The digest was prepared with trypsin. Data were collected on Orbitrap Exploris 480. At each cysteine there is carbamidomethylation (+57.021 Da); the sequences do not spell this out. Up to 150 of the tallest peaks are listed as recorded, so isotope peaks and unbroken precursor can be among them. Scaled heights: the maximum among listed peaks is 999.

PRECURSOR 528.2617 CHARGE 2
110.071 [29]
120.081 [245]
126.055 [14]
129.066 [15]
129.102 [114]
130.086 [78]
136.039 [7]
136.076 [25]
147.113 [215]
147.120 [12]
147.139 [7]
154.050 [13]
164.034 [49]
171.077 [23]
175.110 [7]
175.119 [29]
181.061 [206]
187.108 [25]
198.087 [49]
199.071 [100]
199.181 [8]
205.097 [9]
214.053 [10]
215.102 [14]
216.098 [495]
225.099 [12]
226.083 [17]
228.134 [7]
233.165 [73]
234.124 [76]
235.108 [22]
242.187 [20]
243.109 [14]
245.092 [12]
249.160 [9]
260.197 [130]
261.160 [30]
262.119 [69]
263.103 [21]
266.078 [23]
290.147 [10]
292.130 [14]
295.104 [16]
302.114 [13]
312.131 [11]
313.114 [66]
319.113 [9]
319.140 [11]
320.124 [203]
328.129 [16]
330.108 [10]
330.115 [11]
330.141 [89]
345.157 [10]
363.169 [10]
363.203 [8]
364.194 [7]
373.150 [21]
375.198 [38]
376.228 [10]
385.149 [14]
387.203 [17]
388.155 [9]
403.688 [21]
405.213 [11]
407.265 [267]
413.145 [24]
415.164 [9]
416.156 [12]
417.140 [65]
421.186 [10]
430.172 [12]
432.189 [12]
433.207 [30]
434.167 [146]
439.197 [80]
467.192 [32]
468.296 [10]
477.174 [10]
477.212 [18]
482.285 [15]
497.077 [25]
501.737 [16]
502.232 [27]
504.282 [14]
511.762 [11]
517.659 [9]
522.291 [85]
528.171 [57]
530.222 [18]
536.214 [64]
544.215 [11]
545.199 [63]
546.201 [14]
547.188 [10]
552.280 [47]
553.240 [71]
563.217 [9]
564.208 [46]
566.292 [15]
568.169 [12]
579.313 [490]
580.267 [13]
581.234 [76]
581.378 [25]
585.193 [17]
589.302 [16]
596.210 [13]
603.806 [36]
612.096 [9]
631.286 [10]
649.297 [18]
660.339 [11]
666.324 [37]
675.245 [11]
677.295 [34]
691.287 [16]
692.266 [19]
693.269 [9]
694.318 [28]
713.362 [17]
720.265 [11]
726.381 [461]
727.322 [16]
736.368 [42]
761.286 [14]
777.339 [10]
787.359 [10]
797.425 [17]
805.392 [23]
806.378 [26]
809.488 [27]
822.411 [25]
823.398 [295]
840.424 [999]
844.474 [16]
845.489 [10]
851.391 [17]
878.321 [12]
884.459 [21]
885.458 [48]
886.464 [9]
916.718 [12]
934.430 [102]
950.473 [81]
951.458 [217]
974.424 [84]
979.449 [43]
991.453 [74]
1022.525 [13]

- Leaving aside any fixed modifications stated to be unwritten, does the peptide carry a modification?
  No, none.

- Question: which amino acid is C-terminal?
  Lysine, i.e. K.

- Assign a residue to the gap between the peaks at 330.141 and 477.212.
  The separation is 147.071, consistent with phenylalanine (F) at residue mass 147.068.

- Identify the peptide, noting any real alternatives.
    SQNFGDFLK [near certain]

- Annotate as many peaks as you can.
  147.113 -> y1, 260.197 -> y2, 407.265 -> y3, 522.291 -> y4, 579.313 -> y5, 726.381 -> y6, 840.424 -> y7, 216.098 -> b2, 330.141 -> b3, 477.212 -> b4, 129.102 -> y1-H2O, 130.086 -> y1-NH3, 242.187 -> y2-H2O, 504.282 -> y4-H2O, 822.411 -> y7-H2O, 823.398 -> y7-NH3, 950.473 -> y8-H2O, 951.458 -> y8-NH3, 198.087 -> b2-H2O, 199.071 -> b2-NH3, 312.131 -> b3-H2O, 313.114 -> b3-NH3, 205.097 -> int FG, 233.165 -> int FL-CO, 234.124 -> int NF-CO, 235.108 -> int DF-CO, 243.109 -> int QN, 261.160 -> int FL, 262.119 -> int NF, 263.103 -> int DF, 319.140 -> int NFG, 320.124 -> int FGD, 433.207 -> int GDFL, 434.167 -> int NFGD, 467.192 -> int FGDF, 120.081 -> immonium F